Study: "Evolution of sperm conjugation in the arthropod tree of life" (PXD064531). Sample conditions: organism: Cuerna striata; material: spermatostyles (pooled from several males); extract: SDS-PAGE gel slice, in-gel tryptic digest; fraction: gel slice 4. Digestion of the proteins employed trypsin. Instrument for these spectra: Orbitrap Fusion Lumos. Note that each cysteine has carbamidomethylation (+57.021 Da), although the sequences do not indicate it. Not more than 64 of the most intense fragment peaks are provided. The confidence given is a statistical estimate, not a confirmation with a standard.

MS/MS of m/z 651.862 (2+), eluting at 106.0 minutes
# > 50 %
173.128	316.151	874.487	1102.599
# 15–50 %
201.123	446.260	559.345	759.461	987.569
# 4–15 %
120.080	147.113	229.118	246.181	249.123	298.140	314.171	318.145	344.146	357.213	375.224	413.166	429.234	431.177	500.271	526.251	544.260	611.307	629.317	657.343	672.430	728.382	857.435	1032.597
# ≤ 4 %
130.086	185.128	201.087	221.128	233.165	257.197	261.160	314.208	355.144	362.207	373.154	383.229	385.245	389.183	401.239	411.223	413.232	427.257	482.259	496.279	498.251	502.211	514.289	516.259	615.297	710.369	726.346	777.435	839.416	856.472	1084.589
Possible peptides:
  SLDLDSIIAEVK: 99%
Theoretical neutral mass: 1301.7078 Da
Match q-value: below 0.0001
Order taken from the database: S1-L2
Interpreted peaks:
- 173.128: a2
- 1102.599: y10
- 874.487: y8
- 316.151: b3
- 201.123: b2
- 759.461: y7
- 987.569: y9
- 446.260: y4
- 559.345: y5
- 246.181: y2
- 526.251: b5-H2O
- 229.118: internal LD
- 544.260: b5
- 298.140: b3-H2O
- 357.213: y3-H2O
- 431.177: internal DLDS
- 429.234: b4
- 672.430: y6
- 375.224: y3
- 314.171: internal IAE
- 344.146: internal DLD
- 147.113: y1
- 411.223: b4-H2O
- 385.245: internal SIIA
- 1084.589: y10-H2O
- 185.128: internal IA
- 401.239: a4
- 856.472: y8-H2O
- 314.208: internal SII
- 201.087: internal AE
- 130.086: y1-NH3
- 427.257: internal IIAE